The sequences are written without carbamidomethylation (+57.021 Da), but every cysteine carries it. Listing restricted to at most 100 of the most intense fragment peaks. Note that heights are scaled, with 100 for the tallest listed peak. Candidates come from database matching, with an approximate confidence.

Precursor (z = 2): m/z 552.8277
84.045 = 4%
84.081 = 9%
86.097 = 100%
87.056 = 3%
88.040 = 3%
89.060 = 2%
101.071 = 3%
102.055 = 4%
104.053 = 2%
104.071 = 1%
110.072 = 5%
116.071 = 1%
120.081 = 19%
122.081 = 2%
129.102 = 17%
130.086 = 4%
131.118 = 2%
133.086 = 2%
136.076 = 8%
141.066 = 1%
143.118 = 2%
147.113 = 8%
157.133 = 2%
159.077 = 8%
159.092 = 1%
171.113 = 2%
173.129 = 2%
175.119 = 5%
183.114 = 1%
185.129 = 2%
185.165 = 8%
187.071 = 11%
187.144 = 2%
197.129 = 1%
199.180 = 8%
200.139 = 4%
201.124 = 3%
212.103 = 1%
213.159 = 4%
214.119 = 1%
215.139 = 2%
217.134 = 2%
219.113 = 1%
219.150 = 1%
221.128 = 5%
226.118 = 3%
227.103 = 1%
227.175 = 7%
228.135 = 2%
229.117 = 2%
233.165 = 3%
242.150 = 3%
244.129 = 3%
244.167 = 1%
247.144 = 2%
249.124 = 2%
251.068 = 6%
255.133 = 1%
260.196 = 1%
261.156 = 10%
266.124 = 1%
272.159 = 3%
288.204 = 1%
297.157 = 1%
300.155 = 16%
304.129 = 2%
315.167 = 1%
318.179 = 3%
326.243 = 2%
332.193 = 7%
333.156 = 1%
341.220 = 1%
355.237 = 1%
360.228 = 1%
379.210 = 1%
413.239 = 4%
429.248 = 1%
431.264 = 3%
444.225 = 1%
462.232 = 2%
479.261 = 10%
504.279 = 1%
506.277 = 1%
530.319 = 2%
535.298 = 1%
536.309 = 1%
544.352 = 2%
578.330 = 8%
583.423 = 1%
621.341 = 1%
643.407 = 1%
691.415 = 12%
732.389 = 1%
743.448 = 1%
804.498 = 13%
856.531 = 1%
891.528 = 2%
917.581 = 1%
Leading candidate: DAILLVFANK with an M+1 precursor
Estimated confidence: probable
Competing matches: TFLCPLLLK [outside chance]
PTMs: none
Chemical formula: C52H86N12O14
Calculated monoisotopic mass: 1102.6386 Da
Intensity explained: 72%
Order not shown by the fragments: D1-A2
Assigned peaks (first sequence):
84.081,immonium K-NH3
86.097,immonium L/I
87.056,immonium N
88.040,a_1
120.081,immonium F
129.102,y_1-H2O
130.086,y_1-NH3
147.113,y_1
157.133,int. AI-CO
159.077,a_2
185.129,int. AI
185.165,int. LV-CO
187.071,b_2
199.180,int. IL-CO
213.159,int. LV
219.113,int. FA
219.150,int. VF-CO
227.175,int. IL
244.129,y_2-NH3
247.144,int. VF
261.156,y_2
272.159,a_3
300.155,b_3
315.167,y_3-NH3
318.179,int. VFA
326.243,int. LLV
332.193,y_3
333.156,int. FAN
360.228,int. LVF
413.239,b_4
431.264,int. LVFA
462.232,y_4-NH3
479.261,y_4
578.330,y_5
691.415,y_6
804.498,y_7
917.581,y_8

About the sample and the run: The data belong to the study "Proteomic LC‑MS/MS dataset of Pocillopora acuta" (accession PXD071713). Material from Pocillopora acuta was analysed. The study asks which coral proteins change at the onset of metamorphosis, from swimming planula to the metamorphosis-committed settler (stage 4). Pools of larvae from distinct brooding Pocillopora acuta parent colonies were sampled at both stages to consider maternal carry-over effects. Conditions of this sample: material: whole larvae (pool of 10); time: planula larva. Proteins were digested with trypsin. Fragmentation: HCD; instrument: Q Exactive HF.